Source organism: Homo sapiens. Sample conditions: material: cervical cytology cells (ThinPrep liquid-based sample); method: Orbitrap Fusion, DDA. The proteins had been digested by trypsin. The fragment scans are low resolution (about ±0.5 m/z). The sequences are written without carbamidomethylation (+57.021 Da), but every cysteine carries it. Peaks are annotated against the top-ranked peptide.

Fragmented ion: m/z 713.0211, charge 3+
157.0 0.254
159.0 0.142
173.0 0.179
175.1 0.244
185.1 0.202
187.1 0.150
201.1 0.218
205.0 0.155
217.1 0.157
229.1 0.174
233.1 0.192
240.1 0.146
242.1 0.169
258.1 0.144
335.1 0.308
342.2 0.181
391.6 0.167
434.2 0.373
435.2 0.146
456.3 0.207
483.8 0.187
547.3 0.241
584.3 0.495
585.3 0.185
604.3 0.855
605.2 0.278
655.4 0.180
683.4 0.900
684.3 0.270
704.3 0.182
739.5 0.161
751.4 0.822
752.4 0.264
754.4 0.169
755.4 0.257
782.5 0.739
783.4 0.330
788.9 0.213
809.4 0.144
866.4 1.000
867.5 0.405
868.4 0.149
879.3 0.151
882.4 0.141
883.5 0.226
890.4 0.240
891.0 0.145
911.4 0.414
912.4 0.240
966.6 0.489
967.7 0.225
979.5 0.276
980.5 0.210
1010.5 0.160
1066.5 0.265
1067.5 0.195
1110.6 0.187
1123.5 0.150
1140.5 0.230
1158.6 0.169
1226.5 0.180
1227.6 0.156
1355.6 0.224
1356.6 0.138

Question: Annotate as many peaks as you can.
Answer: 157.0 y1-H2O | 175.1 y1 | 229.1 b4++ | 258.1 a2 | 335.1 y2 | 342.2 b6++ | 434.2 y3 | 435.2 y3 13C | 456.3 b4 | 547.3 y4 | 584.3 b5 | 585.3 b5 13C | 604.3 y5 | 605.2 y5 13C | 655.4 a6 | 683.4 b6 | 684.3 b6 13C | 751.4 y6 | 752.4 y6 13C | 754.4 a7 | 782.5 b7 | 783.4 b7 13C | 866.4 y7 | 867.5 y7 13C | 883.5 a8 | 911.4 b8 | 912.4 b8 13C | 979.5 y8 | 980.5 y8 13C | 1066.5 y9 | 1067.5 y9 13C | 1140.5 b10-H2O | 1158.6 b10 | 1226.5 y10 | 1227.6 y10 13C | 1355.6 y11 | 1356.6 y11 13C

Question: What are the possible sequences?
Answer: RELGQVVECSLDFGLVCR
Reliability: 99%

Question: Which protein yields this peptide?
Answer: Mucin-5B (MUC5B, Q9HC84), residues 2371 to 2388.

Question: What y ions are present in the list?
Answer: y1, y2, y3, y4, y5, y6, y7, y8, y9, y10 and y11.

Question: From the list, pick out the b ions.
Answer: b4, b5, b6, b7, b8 and b10.

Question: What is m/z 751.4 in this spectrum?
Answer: For m/z 751.4, the assignment is y6: the last 6 residues (FGLVCR), charge 1+.